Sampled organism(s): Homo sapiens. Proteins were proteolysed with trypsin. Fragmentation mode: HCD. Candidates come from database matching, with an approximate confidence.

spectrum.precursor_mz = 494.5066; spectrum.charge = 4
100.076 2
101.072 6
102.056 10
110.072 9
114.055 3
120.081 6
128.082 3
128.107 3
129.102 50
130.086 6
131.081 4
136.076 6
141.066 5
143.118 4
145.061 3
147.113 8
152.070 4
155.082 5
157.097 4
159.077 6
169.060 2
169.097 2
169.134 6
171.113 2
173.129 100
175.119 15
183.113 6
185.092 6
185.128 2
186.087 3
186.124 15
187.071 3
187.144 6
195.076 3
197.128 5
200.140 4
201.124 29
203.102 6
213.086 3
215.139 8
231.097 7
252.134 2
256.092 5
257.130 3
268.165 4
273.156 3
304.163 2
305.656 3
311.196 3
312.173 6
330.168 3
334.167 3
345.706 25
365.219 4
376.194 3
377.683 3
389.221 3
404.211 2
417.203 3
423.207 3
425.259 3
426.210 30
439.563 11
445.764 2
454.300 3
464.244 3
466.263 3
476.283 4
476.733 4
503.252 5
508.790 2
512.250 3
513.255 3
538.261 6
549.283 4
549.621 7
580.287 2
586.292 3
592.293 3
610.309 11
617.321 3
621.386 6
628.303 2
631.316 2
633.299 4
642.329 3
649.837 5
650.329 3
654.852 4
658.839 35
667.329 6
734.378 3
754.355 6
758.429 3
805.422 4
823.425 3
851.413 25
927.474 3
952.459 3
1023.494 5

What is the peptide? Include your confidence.
SLEGSGKPPVATPSGPHSNR (confident, 99%)

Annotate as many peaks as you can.
175.119	y1
376.194	y3
513.255	y4
257.130	y4(2+)
610.309	y5
305.656	y5(2+)
667.329	y6
334.167	y6(2+)
754.355	y7
377.683	y7(2+)
851.413	y8
426.210	y8(2+)
952.459	y9
476.733	y9(2+)
1023.494	y10
512.250	y10(2+)
658.839	y13(2+)
439.563	y13(3+)
823.425	y17(2+)
549.283	y17(3+)
592.293	y18(3+)
201.124	b2
330.168	b3
654.852	b14(2+)
417.203	y8-H2O(2+)
503.252	y10-H2O(2+)
649.837	y13-H2O(2+)
650.329	y13-NH3(2+)
183.113	b2-H2O
173.129	a2
143.118	internal VA-CO
145.061	internal GS
155.082	internal GP
157.097	internal PS-CO
159.077	internal EG-CO
169.060	internal EG-H2O
169.134	internal PV-CO
171.113	internal VA
185.092	internal PS
186.124	internal GK
187.071	internal EG
197.128	internal PV
268.165	internal PVA
273.156	internal SGK
365.219	internal PPVA
466.263	internal PPVAT
102.056	imm(E)
110.072	imm(H)
549.621	y17(3+) iso1

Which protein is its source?
Tastin (TROAP, Q12815), residues 404 to 423.

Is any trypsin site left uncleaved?
Missed sites: 0.

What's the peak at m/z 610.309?
You are looking at y5 at m/z 610.309, which corresponds to the last 5 residues (PHSNR), charge 1+.

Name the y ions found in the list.
y1, y3, y4, y5, y6, y7, y8, y9, y10, y13, y17 and y18.